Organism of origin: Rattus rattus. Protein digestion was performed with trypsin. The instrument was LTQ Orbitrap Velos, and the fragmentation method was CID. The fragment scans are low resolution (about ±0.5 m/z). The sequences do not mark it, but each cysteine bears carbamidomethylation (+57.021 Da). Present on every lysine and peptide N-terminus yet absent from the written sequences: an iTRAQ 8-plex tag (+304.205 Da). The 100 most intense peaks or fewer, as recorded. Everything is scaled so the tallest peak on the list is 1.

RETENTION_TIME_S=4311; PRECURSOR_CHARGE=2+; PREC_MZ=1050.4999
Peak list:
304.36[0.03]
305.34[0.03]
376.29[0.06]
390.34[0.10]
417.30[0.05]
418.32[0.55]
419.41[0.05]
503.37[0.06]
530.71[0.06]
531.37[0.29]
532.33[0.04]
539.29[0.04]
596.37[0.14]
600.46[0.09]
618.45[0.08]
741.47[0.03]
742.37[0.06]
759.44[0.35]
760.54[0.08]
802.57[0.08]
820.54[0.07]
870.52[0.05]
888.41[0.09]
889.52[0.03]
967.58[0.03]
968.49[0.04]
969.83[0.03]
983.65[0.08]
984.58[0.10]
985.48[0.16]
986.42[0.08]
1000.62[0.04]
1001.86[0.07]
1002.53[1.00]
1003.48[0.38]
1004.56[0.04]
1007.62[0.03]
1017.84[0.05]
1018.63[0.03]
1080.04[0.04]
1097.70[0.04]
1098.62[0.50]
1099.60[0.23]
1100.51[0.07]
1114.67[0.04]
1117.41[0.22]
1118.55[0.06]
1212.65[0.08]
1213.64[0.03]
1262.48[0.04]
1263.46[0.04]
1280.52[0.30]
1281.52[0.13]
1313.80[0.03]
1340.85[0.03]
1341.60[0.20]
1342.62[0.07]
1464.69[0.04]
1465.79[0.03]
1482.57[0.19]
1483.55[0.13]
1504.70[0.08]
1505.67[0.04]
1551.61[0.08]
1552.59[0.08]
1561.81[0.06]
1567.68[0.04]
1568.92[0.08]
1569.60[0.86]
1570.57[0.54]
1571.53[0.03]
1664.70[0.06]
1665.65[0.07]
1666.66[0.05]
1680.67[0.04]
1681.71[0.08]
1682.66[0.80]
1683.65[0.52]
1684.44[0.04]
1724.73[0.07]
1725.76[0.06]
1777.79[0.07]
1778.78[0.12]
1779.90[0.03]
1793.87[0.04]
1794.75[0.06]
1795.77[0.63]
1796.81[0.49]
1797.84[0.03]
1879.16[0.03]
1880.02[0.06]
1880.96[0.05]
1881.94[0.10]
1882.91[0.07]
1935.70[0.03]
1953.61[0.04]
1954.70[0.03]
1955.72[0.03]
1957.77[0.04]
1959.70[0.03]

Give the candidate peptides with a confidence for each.
LISW[+15.9949]YDNEYGYSNR - good, 90%

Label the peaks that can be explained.
y3 (376.29), a1 (390.34), b1 (418.32), b1 M+1 (419.41), a2 (503.37), b2 (531.37), b2 M+1 (532.33), y4 (539.29), y5 (596.37), b3-H2O (600.46), b3 (618.45), y6 (759.44), y6 M+1 (760.54), b4-H2O (802.57), b4 (820.54), y7 (888.41), y7 M+1 (889.52), b5 (983.65), y8-NH3 (985.48), y8-NH3 M+1 (986.42), y8 (1002.53), y8 M+1 (1003.48), b6 (1098.62), b6 M+1 (1099.60), y9 (1117.41), y9 M+1 (1118.55), b7 (1212.65), b7 M+1 (1213.64), y10-H2O (1262.48), y10 (1280.52), y10 M+1 (1281.52), b8 (1341.60), b8 M+1 (1342.62), y11 (1482.57), y11 M+1 (1483.55), b9 (1504.70), b9 M+1 (1505.67), y12-H2O (1551.61), y12-NH3 (1552.59), b10 (1561.81), y12 (1569.60), y12 M+1 (1570.57), y13-H2O (1664.70), y13 (1682.66), y13 M+1 (1683.65), b11 (1724.73), b11 M+1 (1725.76), b12-H2O (1793.87), b12-NH3 (1794.75)